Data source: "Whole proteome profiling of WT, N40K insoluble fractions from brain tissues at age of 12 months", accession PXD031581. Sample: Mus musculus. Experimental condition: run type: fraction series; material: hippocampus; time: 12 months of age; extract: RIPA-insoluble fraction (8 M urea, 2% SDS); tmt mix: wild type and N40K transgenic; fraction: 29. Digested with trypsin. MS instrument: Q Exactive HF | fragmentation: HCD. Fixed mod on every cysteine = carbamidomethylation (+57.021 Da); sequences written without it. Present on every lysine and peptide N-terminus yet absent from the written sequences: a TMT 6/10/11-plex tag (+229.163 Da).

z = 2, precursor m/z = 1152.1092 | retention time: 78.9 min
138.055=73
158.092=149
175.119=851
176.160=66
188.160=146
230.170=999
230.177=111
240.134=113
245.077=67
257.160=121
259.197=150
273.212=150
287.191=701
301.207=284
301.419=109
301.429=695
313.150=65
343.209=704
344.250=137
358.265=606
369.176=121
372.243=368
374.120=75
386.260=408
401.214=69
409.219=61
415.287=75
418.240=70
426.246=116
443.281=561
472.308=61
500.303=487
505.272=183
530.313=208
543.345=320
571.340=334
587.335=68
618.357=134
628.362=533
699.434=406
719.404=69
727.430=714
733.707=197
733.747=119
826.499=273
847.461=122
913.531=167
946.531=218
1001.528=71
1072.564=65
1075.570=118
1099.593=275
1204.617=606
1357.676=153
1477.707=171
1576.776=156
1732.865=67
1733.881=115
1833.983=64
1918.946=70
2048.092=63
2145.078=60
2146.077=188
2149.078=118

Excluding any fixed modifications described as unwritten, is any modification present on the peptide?
No modifications to list.

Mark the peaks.
y1-NH3 158.09, y1 175.12, whole tag 230.17, internal DE 245.08, y2-NH3 257.16, a1 259.20, b1 287.19, y3-H2O 343.21, a2 358.27, internal DEE 374.12, b2 386.26, y4-NH3 401.21, a3 415.29, y4 418.24, b3 443.28, a4 472.31, b4 500.30, y5 505.27, a5 543.35, b5 571.34, y6 618.36, b6 628.36, a7 699.43, y7 719.40, b7 727.43, b8 826.50, y8 847.46, b9 913.53, y9 946.53, y10 1075.57, b11 1099.59, y11 1204.62, b13 1357.68, y14 1477.71, y15 1576.78, y17 1732.87, y17 M+1 1733.88

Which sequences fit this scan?
GVGGAGVVSADEEVQTLSGSVR
Certainty: 99%
Alternatives: none

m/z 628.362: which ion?
Identity of m/z 628.362: b6 - the first 6 residues (GVGGAG), charge 1+.